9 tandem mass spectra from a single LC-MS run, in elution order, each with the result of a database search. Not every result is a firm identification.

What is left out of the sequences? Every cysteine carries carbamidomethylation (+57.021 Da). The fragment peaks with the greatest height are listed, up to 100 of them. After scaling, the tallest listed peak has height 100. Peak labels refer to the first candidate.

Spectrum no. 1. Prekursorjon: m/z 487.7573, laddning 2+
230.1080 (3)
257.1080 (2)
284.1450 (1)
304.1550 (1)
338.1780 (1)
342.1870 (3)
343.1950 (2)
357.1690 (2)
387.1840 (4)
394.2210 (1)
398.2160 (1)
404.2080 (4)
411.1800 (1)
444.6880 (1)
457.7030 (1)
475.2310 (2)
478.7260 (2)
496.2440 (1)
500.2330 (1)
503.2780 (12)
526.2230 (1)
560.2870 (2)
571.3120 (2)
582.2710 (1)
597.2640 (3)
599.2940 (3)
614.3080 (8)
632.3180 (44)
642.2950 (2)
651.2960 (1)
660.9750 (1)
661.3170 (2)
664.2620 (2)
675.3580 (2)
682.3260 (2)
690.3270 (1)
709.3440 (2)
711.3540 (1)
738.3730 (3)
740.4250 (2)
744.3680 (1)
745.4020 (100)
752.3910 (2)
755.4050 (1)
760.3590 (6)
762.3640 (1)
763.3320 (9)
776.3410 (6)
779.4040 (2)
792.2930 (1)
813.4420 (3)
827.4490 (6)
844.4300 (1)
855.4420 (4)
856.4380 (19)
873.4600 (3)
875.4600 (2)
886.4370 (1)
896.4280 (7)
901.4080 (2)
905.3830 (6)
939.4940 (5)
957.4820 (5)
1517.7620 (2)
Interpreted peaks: b3 at 343.1950; y3-NH3 at 387.1840; y3 at 404.2080; y4 at 503.2780; y5-H2O at 614.3080; y5 at 632.3180; y6 at 745.4020; y7-H2O at 855.4420; y7-NH3 at 856.4380; y7 at 873.4600
Putative peptide: TQLEVQEK
ID confidence: 0.99

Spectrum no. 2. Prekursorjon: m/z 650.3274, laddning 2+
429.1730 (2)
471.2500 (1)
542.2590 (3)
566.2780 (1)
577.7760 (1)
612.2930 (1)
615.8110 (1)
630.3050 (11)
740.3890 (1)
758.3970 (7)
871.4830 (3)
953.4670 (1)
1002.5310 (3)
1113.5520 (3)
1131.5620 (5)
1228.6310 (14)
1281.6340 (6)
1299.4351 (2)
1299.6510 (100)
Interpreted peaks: b4 at 429.1730; b5 at 542.2590; y6-H2O at 612.2930; y6 at 630.3050; y7-H2O at 740.3890; y7 at 758.3970; y8 at 871.4830; b9 at 953.4670; y10-H2O at 1113.5520; y10 at 1131.5620; precursor at 1299.6510
Putative peptide: APEMIKPGEAEK
ID confidence: 0.99

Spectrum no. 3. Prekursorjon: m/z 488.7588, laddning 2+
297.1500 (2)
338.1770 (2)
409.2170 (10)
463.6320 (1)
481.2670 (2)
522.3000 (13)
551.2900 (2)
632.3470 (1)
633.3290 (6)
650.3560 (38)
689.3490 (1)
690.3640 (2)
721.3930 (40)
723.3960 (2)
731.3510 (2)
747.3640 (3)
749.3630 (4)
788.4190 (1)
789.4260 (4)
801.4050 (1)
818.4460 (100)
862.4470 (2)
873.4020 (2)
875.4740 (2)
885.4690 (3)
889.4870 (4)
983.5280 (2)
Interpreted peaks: y2 at 338.1770; y3 at 409.2170; y4 at 522.3000; y5-NH3 at 633.3290; y5 at 650.3560; y6 at 721.3930; y7 at 818.4460; y8 at 889.4870
Putative peptide: SAPAQLAYR
ID confidence: 0.99

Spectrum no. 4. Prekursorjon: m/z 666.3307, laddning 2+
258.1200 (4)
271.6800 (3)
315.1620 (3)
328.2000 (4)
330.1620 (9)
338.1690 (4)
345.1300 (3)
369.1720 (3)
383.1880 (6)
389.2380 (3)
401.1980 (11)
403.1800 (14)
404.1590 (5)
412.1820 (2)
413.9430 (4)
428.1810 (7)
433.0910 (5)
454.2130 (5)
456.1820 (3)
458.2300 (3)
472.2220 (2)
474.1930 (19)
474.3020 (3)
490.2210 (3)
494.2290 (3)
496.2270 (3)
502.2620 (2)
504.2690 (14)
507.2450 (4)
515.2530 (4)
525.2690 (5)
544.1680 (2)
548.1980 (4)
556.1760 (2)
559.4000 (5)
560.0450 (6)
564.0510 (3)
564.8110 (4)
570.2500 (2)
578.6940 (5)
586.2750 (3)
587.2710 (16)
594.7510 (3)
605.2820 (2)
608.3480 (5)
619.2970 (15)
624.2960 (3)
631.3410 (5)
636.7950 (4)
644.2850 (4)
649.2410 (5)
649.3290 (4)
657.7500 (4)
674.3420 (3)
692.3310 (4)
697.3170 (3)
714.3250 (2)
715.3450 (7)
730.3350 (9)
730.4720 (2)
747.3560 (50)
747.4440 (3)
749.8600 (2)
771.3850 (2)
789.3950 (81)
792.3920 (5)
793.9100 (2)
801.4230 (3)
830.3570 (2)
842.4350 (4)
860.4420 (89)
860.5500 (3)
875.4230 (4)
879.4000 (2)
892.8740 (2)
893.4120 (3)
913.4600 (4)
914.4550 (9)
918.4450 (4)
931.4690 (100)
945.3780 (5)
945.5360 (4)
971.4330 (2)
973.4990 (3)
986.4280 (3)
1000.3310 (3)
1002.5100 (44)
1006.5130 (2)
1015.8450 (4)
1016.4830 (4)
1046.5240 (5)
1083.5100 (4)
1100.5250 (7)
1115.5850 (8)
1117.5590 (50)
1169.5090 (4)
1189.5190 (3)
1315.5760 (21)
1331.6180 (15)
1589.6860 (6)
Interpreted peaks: b3 at 330.1620; y6-NH3^2+ at 338.1690; b4-H2O at 383.1880; y3 at 389.2380; b4 at 401.1980; b6-H2O at 525.2690; y6-H2O at 674.3420; y7-H2O at 771.3850; y7 at 789.3950; y8-H2O at 842.4350; y8 at 860.4420; y9-H2O at 913.4600; y9-NH3 at 914.4550; y9 at 931.4690; y10 at 1002.5100; y11 at 1115.5850
Putative peptide: ESIAAAPSSELEK
ID confidence: 0.99
Likely also present: SEWALQDTQQK (2+), giving b4 at 474.1930; y5 at 619.2970; y6 at 747.3560; y9 at 1117.5590

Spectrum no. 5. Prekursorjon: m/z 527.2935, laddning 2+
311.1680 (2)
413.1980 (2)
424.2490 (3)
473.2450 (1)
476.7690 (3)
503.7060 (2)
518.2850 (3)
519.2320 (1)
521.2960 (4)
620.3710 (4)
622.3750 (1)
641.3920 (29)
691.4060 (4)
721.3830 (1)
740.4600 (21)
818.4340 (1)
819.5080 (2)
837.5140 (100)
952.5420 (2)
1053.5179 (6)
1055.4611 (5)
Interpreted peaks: internal PVN at 311.1680; b4 at 413.1980; internal VNPL at 424.2490; y9^2+ at 476.7690; precursor-H2O^2+ at 518.2850; internal PVNPLV at 620.3710; y6 at 641.3920; y7 at 740.4600; b8-H2O at 818.4340; y8 at 837.5140; y9 at 952.5420
Putative peptide: TDPVNPLVAK
ID confidence: 0.90

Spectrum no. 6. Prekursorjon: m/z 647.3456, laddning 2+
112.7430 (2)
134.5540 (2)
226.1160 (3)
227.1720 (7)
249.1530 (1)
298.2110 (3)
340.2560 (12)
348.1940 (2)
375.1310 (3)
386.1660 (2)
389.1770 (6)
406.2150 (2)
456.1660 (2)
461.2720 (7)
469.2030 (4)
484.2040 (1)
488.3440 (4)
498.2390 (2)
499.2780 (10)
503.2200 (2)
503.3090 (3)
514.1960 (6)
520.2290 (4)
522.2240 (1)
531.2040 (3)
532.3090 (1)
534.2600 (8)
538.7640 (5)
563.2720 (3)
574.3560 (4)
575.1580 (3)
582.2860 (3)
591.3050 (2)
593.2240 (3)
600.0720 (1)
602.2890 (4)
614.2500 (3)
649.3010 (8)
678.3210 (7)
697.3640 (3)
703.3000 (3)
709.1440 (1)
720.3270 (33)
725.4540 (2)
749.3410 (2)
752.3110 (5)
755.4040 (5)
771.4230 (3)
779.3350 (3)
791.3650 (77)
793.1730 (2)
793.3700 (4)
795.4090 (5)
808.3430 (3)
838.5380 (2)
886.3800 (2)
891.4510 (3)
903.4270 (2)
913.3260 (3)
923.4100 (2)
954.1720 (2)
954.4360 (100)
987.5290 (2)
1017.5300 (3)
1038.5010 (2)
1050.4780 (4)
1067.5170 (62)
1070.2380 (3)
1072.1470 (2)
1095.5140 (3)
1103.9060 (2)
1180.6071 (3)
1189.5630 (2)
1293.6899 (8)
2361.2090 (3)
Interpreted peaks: b2 at 227.1720; b3 at 340.2560; y8-NH3^2+ at 469.2030; y9^2+ at 534.2600; y10-NH3^2+ at 582.2860; y7 at 791.3650; y8 at 954.4360; b9-H2O at 987.5290; y9-NH3 at 1050.4780; y9 at 1067.5170; y10 at 1180.6071
Putative peptide: LLIYTTDNANR
ID confidence: 0.80
Could also be: something unlisted (prob. 0.20)

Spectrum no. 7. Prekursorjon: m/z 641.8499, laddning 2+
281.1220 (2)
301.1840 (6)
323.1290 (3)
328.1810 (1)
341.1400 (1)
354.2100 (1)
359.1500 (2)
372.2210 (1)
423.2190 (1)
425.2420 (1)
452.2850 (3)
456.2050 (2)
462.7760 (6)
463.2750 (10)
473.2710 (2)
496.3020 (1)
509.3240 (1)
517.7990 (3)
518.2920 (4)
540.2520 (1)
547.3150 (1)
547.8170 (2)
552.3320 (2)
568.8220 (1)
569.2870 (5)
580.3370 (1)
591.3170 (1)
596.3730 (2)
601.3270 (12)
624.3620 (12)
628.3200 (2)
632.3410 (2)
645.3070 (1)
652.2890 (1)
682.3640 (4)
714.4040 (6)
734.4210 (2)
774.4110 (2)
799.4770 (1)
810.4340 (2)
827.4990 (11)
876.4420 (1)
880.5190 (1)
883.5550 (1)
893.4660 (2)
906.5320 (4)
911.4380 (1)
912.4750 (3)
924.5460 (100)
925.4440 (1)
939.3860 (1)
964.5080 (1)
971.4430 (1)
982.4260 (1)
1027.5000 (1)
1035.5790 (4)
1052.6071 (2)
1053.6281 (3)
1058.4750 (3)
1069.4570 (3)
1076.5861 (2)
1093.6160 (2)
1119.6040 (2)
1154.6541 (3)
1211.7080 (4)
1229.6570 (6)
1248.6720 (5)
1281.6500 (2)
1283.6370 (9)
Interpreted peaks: y3 at 301.1840; b3-H2O at 341.1400; y4-H2O at 354.2100; b3 at 359.1500; y4 at 372.2210; internal QPLL at 452.2850; b4 at 456.2050; y9^2+ at 462.7760; y5 at 473.2710; y10-H2O^2+ at 517.7990; y10-NH3^2+ at 518.2920; y11-NH3^2+ at 568.8220; b5 at 569.2870; y6 at 601.3270; internal PLLQTA at 624.3620; b6 at 682.3640; y7 at 714.4040; b7 at 810.4340; y8 at 827.4990; b8-H2O at 893.4660; y9-H2O at 906.5320; y9 at 924.5460; b9-H2O at 964.5080; y10-NH3 at 1035.5790; y10 at 1052.6071
Putative peptide: (ac)-STQPLLQTAPGK
ID confidence: 0.99

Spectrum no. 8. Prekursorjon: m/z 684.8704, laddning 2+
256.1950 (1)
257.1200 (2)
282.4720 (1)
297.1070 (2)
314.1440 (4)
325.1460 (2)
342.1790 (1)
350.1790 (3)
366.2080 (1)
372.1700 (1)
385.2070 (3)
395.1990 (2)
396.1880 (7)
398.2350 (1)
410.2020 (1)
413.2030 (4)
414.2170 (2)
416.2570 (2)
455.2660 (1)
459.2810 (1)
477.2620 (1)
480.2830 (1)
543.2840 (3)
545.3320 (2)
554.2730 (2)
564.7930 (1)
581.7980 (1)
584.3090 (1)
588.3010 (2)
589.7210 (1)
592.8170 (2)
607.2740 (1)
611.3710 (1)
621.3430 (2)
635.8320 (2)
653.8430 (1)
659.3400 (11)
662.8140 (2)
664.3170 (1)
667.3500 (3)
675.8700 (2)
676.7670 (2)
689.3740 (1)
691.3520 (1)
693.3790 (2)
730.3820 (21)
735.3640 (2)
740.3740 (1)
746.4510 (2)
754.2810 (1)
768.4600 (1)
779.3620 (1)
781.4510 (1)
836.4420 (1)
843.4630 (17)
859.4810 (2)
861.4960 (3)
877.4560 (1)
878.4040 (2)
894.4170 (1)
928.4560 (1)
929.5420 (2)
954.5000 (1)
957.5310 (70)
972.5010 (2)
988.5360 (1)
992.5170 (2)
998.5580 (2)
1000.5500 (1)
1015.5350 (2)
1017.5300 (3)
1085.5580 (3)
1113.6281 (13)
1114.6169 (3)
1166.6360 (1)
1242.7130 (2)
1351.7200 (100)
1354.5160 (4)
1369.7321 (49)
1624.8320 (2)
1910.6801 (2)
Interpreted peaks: a3 at 256.1950; b4 at 398.2350; y9-H2O^2+ at 477.2620; y10^2+ at 543.2840; y11-NH3^2+ at 584.3090; y5 at 588.3010; y11^2+ at 592.8170; y6 at 659.3400; precursor-H2O^2+ at 675.8700; b7-NH3 at 693.3790; y7 at 730.3820; b8 at 781.4510; y8 at 843.4630; y9-NH3 at 954.5000; b10-NH3 at 992.5170; y10 at 1085.5580
Putative peptide: ALVNQIAAEVQGR
ID confidence: 0.99

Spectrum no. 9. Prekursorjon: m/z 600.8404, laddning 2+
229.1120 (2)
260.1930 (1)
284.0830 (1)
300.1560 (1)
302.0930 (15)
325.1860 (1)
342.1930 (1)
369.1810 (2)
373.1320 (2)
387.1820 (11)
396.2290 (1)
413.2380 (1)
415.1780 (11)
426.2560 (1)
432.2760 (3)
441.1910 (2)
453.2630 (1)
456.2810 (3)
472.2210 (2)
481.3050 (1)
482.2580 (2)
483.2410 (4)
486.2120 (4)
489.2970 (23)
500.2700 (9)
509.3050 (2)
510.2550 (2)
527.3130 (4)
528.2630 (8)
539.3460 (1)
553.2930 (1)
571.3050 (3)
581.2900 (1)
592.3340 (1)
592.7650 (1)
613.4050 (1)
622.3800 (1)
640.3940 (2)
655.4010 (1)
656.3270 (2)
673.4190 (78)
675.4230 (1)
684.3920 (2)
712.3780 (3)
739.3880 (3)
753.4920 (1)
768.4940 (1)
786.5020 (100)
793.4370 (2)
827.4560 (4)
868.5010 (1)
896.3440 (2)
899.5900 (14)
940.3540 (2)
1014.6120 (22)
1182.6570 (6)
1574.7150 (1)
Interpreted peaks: y2 at 260.1930; b3-H2O at 284.0830; b3 at 302.0930; a4 at 387.1820; internal DILA at 413.2380; b4 at 415.1780; y4 at 432.2760; y5 at 489.2970; a5 at 500.2700; b5-H2O at 510.2550; b5 at 528.2630; b6-H2O at 581.2900; precursor-NH3^2+ at 592.3340; y7-H2O at 655.4010; y7 at 673.4190; b7 at 712.3780; y8-H2O at 768.4940; y8 at 786.5020; y9 at 899.5900; y10 at 1014.6120
Putative peptide: GEDILAIGTALK
ID confidence: 0.99

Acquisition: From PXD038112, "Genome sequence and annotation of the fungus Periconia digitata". In terms of species, the sample is from Periconia digitata. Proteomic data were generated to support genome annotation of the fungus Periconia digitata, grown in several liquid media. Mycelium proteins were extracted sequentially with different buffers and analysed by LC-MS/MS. Recorded for this sample: strain: Y3 (CNCM I-4278); material: mycelium. Proteins were digested with trypsin. Instrument = timsTOF Pro.